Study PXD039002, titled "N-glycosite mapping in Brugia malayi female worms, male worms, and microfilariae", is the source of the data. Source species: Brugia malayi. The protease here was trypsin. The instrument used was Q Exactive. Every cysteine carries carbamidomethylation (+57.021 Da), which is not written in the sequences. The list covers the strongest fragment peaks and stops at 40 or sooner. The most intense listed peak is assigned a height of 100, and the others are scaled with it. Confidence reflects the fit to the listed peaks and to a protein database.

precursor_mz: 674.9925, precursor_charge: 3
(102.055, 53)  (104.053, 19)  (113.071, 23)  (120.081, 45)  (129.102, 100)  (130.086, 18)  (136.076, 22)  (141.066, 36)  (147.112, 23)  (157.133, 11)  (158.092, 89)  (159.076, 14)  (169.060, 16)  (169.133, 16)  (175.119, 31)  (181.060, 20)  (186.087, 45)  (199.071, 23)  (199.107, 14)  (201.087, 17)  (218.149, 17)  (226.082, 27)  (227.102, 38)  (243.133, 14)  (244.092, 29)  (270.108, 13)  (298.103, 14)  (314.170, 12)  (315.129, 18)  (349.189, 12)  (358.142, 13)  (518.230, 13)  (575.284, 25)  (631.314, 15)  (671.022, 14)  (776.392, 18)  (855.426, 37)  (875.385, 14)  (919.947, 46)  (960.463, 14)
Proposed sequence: NAESAIEALKEYEPEMAK [90%]
Modified residues: none; Elemental formula: C87H139N21O32S; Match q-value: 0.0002
Peak annotations:
imm E: 102.055
imm M: 104.053
y1-H2O: 129.102
y1-NH3: 130.086
imm Y: 136.076
y1: 147.112
a2: 158.092
b2-NH3: 169.060
b2: 186.087
y2: 218.149
b3-NH3: 298.103
int. AIE: 314.170
b3: 315.129
y3: 349.189
int. PEM: 358.142
y5: 575.284